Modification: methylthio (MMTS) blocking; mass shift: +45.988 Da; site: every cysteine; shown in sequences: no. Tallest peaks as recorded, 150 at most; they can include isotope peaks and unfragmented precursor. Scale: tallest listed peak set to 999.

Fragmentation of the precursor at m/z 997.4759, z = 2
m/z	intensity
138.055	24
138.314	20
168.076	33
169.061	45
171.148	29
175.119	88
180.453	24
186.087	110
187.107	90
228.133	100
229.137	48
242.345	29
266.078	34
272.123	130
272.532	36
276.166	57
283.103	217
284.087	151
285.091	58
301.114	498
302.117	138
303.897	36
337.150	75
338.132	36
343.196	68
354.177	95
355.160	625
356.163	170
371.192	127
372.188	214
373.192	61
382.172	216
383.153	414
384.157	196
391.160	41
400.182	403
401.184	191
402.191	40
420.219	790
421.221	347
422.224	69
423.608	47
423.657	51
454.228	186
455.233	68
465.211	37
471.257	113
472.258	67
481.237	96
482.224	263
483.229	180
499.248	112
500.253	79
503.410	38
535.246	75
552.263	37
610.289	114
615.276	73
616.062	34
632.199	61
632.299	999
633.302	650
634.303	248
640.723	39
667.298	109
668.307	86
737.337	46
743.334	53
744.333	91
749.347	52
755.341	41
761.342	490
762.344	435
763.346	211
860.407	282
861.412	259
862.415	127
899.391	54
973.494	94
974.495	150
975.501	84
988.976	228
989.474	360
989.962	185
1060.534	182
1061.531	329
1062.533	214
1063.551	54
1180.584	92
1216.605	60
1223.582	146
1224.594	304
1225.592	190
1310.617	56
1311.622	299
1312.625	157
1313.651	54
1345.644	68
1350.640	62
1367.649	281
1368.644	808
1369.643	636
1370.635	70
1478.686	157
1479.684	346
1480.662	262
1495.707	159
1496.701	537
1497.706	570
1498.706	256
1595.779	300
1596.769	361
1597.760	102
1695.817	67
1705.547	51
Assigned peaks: 175.119 (y(1)+ +R), 276.166 (y(2)+ +T), 420.219 (y(4)+ +GS), 535.246 (y(5)+ +D), 632.299 (y(6)+ +P), 761.342 (y(7)+ +E), 860.407 (y(8)+ +V), 973.494 (y(9)+ +L), 1060.534 (y(10)+ +S), 1223.582 (y(11)+ +Y), 1310.617 (y(12)+ +S), 1367.649 (y(13)+ +G), 1495.707 (y(14)+ +Q), 186.087 (b(2)+ +QG), 301.114 (b(3)+ +D), 400.182 (b(4)+ +V), 499.248 (b(5)+ +V), 615.276 (y(6)-NH3+), 743.334 (y(7)-H2O+), 1478.686 (y(14)-NH3+), 168.076 (b(2)-H2O+), 169.061 (b(2)-NH3+), 283.103 (b(3)-H2O+), 284.087 (b(3)-NH3+), 382.172 (b(4)-H2O+), 383.153 (b(4)-NH3+), 481.237 (b(5)-H2O+), 482.224 (b(5)-NH3+), 667.298 (b(7)-NH3+), 372.188 (a(4)+), 471.257 (a(5)+), 228.133 (VQ internal), 272.123 (GDV internal), 338.132 (SYS internal), 371.192 (GDVV internal), 285.091 (b(3)-NH3+ M+1), 302.117 (b(3)+ M+1), 373.192 (a(4)+ M+1), 384.157 (b(4)-NH3+ M+1), 401.184 (b(4)+ M+1), 402.191 (b(4)+ M+2), 421.221 (y(4)+ M+1), 422.224 (y(4)+ M+2), 472.258 (a(5)+ M+1), 483.229 (b(5)-NH3+ M+1), 500.253 (b(5)+ M+1), 633.302 (y(6)+ M+1), 634.303 (y(6)+ M+2), 668.307 (b(7)-NH3+ M+1), 762.344 (y(7)+ M+1), 763.346 (y(7)+ M+2), 861.412 (y(8)+ M+1), 862.415 (y(8)+ M+2)
Proposed peptides:
1. QGDVVQGSYSLVEPDGSTR (confident, 99%)
Error: -0.8 ppm | Bonds covered: 16 of 18 | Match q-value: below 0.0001

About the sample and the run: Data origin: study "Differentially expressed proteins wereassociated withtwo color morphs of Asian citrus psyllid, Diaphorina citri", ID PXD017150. This sample is of Diaphorina citri origin. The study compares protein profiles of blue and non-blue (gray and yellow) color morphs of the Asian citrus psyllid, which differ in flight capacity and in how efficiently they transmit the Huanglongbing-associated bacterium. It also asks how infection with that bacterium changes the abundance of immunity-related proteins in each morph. The protein sample was treated with trypsin for digestion. Run on Q Exactive.